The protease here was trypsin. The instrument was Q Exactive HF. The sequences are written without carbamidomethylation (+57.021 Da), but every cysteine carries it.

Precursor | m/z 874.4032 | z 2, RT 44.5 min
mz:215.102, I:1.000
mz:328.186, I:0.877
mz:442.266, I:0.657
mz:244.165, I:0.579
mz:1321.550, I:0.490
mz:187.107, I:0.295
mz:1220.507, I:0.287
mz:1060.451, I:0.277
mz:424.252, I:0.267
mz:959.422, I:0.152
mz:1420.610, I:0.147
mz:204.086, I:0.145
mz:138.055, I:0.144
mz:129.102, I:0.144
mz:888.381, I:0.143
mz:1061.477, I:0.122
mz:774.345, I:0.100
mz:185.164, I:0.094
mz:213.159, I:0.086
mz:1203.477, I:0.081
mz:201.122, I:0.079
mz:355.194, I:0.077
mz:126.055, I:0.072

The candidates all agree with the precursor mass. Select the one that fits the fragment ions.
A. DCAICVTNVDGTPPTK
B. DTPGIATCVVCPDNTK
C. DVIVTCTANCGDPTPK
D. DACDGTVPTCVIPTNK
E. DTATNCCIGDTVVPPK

Candidate C: DVIVTCTANCGDPTPK. Counting the matched b and y ions gives 1 for A, 0 for B, 10 for C, 0 for D and 1 for E.

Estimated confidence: high, 99%
Peak annotations: y1-18 (129.102); internal-VI-28 (185.164); a2 (187.107); internal-VT (201.122); internal-VI (213.159); b2 (215.102); y2 (244.165); b3 (328.186); y4-18 (424.252); y4 (442.266); y7 (774.345); y8 (888.381); y9 (959.422); y11-17 (1203.477); y11 (1220.507); y12 (1321.550); y13 (1420.610)